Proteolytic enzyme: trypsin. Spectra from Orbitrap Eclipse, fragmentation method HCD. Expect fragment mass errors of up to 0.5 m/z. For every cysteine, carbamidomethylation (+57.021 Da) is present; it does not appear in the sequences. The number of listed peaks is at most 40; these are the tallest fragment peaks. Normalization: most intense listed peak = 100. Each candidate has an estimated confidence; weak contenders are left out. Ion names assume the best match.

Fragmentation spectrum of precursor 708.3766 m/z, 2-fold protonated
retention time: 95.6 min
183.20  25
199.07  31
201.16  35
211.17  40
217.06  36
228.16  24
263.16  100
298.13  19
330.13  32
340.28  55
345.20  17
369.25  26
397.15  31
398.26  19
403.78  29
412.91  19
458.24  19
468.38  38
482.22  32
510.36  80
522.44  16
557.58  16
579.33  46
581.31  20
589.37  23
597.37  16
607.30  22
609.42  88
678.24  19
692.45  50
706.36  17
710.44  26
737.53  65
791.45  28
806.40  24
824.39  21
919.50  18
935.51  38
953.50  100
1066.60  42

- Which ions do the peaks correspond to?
  y2 +LM = 263.16, y5 +QSE = 607.30, y6 +V = 706.36, b2 +SI = 201.16, b3 +P = 298.13, b6 +LEG = 597.37, b7 +L = 710.44, y5-H2O = 589.37, b2-H2O = 183.20, b5-H2O = 522.44, b6-H2O = 579.33, b7-H2O = 692.45, b8-H2O = 791.45, b9-H2O = 919.50

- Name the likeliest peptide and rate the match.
  SIPLEGLVQSELM
Match confidence: 99%

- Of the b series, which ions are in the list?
  b2, b3, b6 and b7.

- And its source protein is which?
  Phenylalanine--tRNA ligase alpha subunit (Farsa, Q8C0C7), residues 83 to 95; the same sequence is also encoded elsewhere (other genes: 1).

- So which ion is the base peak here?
  m/z 263.16 represents y2, namely the last 2 residues (LM), charge 1+.